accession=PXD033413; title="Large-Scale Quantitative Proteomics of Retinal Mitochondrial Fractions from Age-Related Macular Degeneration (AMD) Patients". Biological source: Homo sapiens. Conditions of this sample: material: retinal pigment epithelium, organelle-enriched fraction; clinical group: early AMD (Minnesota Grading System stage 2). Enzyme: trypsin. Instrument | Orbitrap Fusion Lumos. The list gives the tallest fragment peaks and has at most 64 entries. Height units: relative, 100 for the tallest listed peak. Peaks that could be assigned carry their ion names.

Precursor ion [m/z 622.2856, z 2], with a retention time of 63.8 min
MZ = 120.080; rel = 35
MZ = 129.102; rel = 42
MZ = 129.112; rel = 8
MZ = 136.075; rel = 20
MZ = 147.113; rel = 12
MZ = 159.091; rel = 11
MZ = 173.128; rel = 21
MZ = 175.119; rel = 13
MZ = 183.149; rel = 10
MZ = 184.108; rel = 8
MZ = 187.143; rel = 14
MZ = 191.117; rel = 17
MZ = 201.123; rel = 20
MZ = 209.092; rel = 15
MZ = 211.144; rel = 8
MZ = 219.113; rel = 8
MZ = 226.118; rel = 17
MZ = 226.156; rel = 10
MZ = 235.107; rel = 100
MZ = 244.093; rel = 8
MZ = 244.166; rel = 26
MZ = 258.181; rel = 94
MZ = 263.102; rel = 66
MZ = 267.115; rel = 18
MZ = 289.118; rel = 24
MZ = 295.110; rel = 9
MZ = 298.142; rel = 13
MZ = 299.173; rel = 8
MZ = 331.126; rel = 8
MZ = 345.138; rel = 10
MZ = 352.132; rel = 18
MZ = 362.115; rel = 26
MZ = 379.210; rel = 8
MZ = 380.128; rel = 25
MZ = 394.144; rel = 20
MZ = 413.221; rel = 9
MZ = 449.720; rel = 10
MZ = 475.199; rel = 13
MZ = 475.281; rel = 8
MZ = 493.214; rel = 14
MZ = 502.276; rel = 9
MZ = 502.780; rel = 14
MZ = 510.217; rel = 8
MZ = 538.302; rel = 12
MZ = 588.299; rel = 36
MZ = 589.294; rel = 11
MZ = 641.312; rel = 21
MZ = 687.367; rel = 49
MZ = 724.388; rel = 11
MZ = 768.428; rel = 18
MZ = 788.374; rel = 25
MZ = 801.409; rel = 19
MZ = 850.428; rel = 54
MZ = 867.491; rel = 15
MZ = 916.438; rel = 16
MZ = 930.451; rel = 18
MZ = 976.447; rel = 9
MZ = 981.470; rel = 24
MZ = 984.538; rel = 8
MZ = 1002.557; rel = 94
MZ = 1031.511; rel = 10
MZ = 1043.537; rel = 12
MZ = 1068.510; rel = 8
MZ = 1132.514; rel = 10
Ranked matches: no peptide assigned
Observed mass: 1242.557 Da